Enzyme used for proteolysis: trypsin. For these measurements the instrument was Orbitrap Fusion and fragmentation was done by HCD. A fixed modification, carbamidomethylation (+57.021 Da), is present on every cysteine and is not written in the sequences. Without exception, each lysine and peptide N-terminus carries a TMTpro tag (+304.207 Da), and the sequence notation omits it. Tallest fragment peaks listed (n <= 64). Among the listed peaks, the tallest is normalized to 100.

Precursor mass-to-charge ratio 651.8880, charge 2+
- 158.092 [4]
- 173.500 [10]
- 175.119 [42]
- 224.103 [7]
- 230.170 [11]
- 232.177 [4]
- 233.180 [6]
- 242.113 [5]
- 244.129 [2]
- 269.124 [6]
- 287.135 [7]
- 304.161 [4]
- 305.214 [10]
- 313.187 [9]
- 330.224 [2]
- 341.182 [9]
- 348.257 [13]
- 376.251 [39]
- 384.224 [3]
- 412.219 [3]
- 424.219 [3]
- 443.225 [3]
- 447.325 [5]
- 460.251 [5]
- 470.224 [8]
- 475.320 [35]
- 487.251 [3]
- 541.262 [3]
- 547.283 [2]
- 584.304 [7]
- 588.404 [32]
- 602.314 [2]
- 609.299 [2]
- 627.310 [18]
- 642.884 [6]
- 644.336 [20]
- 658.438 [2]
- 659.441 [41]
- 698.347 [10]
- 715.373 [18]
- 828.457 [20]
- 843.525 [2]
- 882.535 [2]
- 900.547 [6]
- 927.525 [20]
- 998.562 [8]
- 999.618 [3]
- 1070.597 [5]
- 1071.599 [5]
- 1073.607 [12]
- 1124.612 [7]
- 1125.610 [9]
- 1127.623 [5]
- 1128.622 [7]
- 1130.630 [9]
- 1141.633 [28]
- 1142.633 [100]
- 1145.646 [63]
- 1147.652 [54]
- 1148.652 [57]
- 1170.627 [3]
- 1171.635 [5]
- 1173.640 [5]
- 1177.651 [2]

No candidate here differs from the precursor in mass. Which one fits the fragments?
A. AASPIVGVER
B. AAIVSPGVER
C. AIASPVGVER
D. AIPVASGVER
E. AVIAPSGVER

Pick E, AVIAPSGVER. Series b and y, matched ions: 8 for A, 10 for B, 8 for C, 9 for D and 15 for E.

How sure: very strong
Labelled peaks:
175.119	y1
304.161	y2
460.251	y4
547.283	y5
644.336	y6
715.373	y7
828.457	y8
927.525	y9
376.251	b1
475.320	b2
588.404	b3
659.441	b4
843.525	b6
900.547	b7
999.618	b8
158.092	y1-NH3
287.135	y2-NH3
443.225	y4-NH3
627.310	y6-NH3
698.347	y7-NH3
882.535	b7-H2O
348.257	a1
447.325	a2
642.884	precursor-H2O++
224.103	internal PSG-H2O
242.113	internal PSG
244.129	internal SGV
341.182	internal PSGV
470.224	internal PSGVE
305.214	whole tag